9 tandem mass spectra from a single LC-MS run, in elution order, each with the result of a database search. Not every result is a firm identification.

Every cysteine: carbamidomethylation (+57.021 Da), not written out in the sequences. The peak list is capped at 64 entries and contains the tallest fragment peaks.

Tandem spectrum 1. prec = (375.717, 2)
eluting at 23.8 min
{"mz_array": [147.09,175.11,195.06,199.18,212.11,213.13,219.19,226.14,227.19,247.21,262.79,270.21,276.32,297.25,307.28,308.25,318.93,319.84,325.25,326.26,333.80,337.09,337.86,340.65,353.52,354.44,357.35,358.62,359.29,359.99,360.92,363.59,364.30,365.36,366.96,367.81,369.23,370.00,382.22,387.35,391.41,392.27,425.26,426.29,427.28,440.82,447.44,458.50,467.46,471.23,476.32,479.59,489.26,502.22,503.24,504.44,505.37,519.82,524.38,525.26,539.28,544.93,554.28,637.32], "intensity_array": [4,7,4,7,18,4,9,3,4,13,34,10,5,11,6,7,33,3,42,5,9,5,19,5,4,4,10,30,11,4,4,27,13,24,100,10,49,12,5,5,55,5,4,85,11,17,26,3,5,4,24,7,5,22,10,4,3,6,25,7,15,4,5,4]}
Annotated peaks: y(1) +R at 175.11, y(3) +PP at 369.23, y(4) +G at 426.29, y(5) +L at 539.28, y(5)²⁺ at 270.21, y(6)²⁺ +P at 318.93, b(2) +NP at 212.11, b(3) +L at 325.25, b(4) +G at 382.22, b(2)-NH3 at 195.06, b(3)-H2O at 307.28, b(3)-NH3 at 308.25, b(4)-H2O at 364.30, a(3) at 297.25, precursor-H2O²⁺ at 366.96, y(4)+i at 427.28
Peptide call: NPLGPPR
Probability: 0.90
Formula: C33H55N11O9
Backbone bonds with an ion: 5 of 6

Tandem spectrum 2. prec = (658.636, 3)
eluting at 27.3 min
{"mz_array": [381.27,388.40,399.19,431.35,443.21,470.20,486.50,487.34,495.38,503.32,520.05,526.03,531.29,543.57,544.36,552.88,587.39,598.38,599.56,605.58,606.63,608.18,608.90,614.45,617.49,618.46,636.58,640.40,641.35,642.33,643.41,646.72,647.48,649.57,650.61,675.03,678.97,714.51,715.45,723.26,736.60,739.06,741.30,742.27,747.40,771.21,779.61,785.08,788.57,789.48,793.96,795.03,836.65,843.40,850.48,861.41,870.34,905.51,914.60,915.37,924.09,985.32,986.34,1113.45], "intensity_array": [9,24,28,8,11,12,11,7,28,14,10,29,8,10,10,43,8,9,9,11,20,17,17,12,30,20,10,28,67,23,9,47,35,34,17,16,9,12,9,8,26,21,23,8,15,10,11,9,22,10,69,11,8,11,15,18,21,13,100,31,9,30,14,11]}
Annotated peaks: -
Peptide call: unassigned

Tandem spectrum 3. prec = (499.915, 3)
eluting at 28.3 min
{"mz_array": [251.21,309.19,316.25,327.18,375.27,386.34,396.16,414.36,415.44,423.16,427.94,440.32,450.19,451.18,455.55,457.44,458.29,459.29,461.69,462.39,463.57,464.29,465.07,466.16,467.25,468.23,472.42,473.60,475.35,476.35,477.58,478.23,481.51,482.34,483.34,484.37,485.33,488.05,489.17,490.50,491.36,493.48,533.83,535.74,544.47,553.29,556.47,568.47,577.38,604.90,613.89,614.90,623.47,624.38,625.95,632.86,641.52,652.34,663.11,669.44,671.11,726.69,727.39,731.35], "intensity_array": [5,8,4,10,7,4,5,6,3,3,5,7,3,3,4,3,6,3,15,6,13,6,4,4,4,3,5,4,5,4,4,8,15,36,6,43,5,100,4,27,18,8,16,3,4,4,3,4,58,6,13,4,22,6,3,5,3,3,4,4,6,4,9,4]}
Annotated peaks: y(3) +VTR at 375.27, y(9)²⁺ at 484.37, y(10)²⁺ +V at 533.83, y(11)²⁺ +S at 577.38, b(3)-H2O at 327.18
Peptide call: ESQSVHPDGSVVTR
Probability: 0.45
Other contenders: something else (prob. 0.55)

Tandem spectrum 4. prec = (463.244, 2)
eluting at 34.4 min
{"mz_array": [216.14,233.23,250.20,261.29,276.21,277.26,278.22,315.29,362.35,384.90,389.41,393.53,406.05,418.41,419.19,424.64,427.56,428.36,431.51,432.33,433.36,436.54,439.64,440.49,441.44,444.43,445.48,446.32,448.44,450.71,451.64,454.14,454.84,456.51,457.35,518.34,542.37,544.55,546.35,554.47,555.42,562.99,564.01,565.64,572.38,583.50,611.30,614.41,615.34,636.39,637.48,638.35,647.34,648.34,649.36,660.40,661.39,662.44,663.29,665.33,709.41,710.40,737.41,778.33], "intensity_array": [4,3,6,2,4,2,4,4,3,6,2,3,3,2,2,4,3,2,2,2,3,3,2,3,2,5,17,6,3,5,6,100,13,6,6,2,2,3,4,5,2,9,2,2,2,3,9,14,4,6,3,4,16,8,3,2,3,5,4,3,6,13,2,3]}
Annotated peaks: y(2) +MK at 278.22, y(6) at 710.40, b(2) +NT at 216.14, precursor-H2O²⁺ at 454.14
Peptide call: NTFITAMK
Probability: 0.55
Other contenders: something else (prob. 0.45)

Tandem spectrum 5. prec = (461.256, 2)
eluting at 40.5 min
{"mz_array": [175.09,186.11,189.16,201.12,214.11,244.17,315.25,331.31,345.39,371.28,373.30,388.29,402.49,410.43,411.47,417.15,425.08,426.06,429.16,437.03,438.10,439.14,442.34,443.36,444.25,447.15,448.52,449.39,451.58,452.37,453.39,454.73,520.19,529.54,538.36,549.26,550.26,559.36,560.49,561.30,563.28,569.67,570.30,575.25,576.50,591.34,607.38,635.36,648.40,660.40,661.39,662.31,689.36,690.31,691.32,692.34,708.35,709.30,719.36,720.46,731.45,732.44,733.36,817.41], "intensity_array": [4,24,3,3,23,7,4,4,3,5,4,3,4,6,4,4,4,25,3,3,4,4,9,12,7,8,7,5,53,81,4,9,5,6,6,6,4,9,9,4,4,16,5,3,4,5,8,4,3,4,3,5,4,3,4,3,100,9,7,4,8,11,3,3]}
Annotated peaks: y(3) +PSK at 331.31, y(5) +YL at 607.38, y(6) +T at 708.35, b(2) +NV at 214.11, b(3) +T at 315.25, b(5) +YL at 591.34, y(6)-NH3 at 691.32, a(2) at 186.11, precursor-H2O²⁺ at 452.37, y(6)+i at 709.30
Peptide call: NVTYLPSK
Probability: 0.45
Other contenders: something else (prob. 0.55)

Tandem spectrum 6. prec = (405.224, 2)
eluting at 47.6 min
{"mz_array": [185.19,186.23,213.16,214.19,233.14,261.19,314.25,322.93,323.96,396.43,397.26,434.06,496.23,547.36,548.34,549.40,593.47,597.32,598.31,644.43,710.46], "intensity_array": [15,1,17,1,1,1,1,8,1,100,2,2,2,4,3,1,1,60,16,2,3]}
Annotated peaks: y(5) at 597.32, y(6) +L at 710.46, b(2) +VL at 213.16, a(2) at 185.19, precursor-H2O²⁺ at 396.43, y(5)+i at 598.31
Peptide call: VLTDFSK
Probability: 0.55
Other contenders: VLTADYK (prob. 0.05); something else (prob. 0.40)

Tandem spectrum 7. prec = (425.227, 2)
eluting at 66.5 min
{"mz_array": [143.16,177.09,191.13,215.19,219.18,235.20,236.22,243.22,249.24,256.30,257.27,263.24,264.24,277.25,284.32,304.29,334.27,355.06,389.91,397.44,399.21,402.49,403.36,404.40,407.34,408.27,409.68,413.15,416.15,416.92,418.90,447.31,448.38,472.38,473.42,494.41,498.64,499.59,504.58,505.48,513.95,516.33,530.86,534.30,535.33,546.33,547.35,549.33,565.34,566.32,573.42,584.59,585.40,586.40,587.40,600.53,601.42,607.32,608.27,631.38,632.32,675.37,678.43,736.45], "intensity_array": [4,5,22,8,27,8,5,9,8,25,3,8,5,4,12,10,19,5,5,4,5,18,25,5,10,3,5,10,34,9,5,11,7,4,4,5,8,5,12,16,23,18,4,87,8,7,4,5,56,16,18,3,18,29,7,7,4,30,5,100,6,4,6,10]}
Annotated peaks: y(2) +ER at 304.29, y(3) +V at 403.36, y(4) +L at 516.33, y(5) +D at 631.38, b(2) +AF at 219.18, b(3) +D at 334.27, b(4) +L at 447.31, b(5) +V at 546.33, b(6) +E at 675.37, a(2) at 191.13, precursor-H2O²⁺ at 416.15, y(3)+i at 404.40, y(5)+i at 632.32
Peptide call: AFDLVER
Probability: 0.85
Other contenders: something else (prob. 0.15)
Formula: C38H60N10O12
Backbone bonds with an ion: 5 of 6

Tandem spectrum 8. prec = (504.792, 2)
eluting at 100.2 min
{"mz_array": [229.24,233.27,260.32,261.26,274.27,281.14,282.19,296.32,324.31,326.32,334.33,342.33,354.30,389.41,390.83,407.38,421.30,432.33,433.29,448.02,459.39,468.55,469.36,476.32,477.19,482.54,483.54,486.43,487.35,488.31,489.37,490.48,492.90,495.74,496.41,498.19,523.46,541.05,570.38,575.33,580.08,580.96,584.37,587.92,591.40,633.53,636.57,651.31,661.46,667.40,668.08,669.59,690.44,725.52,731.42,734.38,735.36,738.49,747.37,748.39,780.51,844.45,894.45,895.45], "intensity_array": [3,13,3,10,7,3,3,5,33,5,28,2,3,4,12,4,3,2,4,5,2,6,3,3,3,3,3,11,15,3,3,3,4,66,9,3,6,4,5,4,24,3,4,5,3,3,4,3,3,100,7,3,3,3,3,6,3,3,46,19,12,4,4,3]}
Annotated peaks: y(2) +IK at 260.32, y(3) +F at 407.38, y(4) +Y at 570.38, y(5) +P at 667.40, y(5)²⁺ at 334.33, y(6) +L at 780.51, y(6)²⁺ at 390.83, b(2) +EV at 229.24, b(3) +L at 342.33, b(3)-H2O at 324.31, b(4)-H2O at 421.30, b(5)-H2O at 584.37, b(6)-H2O at 731.42, b(7)-H2O at 844.45, precursor-H2O²⁺ at 495.74
Peptide call: EVLPYFIK
Probability: 0.85
Other contenders: something else (prob. 0.15)
Formula: C51H77N9O12
Backbone bonds with an ion: 5 of 7

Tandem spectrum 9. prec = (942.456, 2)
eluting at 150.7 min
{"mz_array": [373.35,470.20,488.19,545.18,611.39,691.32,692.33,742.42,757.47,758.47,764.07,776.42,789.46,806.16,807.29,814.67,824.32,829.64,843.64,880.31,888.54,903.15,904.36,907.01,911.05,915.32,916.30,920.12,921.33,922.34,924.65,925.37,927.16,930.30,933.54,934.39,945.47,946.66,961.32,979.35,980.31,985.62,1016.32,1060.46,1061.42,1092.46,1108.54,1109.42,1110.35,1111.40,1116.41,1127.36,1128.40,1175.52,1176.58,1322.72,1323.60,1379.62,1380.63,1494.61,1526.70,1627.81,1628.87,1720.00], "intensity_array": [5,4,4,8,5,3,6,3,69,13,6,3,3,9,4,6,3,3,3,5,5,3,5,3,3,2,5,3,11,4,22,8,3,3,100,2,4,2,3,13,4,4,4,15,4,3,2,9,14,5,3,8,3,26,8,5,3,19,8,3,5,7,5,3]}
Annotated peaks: -
Peptide call: unassigned

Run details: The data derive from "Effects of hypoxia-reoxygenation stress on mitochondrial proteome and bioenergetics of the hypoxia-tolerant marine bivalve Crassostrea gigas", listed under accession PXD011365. Species: Magallana gigas. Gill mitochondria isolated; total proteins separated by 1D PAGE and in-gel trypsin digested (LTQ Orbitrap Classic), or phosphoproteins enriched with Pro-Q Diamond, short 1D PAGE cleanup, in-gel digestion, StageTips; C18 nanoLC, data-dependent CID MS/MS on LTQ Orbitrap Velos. The peptides result from digestion with trypsin. Fragmentation used: CID. Fragments were measured at unit resolution, so match them within 0.5 m/z.